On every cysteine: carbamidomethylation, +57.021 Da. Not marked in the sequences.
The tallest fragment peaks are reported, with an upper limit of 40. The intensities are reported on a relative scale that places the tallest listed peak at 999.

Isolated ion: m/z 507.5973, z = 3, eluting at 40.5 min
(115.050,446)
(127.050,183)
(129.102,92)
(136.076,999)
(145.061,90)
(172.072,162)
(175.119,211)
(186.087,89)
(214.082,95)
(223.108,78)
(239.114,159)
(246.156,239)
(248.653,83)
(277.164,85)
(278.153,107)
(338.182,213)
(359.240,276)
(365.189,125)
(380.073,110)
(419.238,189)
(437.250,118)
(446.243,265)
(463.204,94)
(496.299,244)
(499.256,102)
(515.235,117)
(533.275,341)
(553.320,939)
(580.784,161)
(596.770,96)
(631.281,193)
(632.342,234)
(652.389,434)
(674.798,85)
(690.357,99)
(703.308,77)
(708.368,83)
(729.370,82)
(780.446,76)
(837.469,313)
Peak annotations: 278.153 = y(2), 446.243 = y(4), 533.275 = y(5), 632.342 = y(6), 239.114 = b(2), 338.182 = b(3), 437.250 = b(4), 129.102 = y(1)-H2O, 419.238 = b(4)-H2O, 708.368 = b(7)-H2O, 136.076 = imm. Y
ID: THVVTTSYVSPAMK
Assignment confidence: confident, 99%
Modifications: none
Monoisotopic mass: 1519.7705 Da
Error: -0.3 ppm
Bonds covered: 7 of 13
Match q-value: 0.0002
From protein: Saccharopine dehydrogenase (A0A0F7SZ29)
Taxon: Phaffia rhodozyma

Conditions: Biological source: Phaffia rhodozyma. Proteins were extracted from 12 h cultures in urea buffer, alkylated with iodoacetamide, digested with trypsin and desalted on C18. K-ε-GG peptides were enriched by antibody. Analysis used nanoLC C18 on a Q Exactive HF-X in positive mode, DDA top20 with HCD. Sample details: strain: CBS 6938; genotype: wild type; material: cells; time: 12 h culture; extract: K-ε-GG ubiquitin remnant peptide enrichment. Protease: trypsin. Tandem mass spectra were obtained on Q Exactive HF-X by means of HCD fragmentation.